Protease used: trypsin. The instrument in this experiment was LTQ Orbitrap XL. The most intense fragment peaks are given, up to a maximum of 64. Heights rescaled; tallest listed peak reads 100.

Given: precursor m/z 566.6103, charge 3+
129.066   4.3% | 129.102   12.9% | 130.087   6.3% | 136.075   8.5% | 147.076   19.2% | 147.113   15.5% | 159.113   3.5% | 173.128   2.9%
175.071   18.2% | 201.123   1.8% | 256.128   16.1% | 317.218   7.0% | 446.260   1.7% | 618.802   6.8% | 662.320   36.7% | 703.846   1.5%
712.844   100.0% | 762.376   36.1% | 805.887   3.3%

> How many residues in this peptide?
The peptide has 16 residues.

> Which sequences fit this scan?
SSVTSYRGPGMEEGLK
Estimated confidence: very strong, 99%

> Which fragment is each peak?
y1 (147.113) | y3 (317.218) | y3 2+ (159.113) | y4 (446.260) | y11 2+ (618.802) | y12 2+ (662.320) | y13 2+ (712.844) | y14 2+ (762.376) | y15 2+ (805.887) | b2 (175.071) | y1-H2O (129.102) | y1-NH3 (130.087) | b3-H2O (256.128) | a2 (147.076) | int(VT-CO) (173.128) | int(VT) (201.123) | immonium Y (136.075)

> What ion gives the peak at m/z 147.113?
The peak at m/z 147.113 is assigned to y1, which represents the last residue (K), charge 1+.

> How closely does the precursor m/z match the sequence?
The error is 0.0 ppm, given a calculated m/z of 566.6103.

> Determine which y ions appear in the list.
y1, y3, y4, y11, y12, y13, y14 and y15.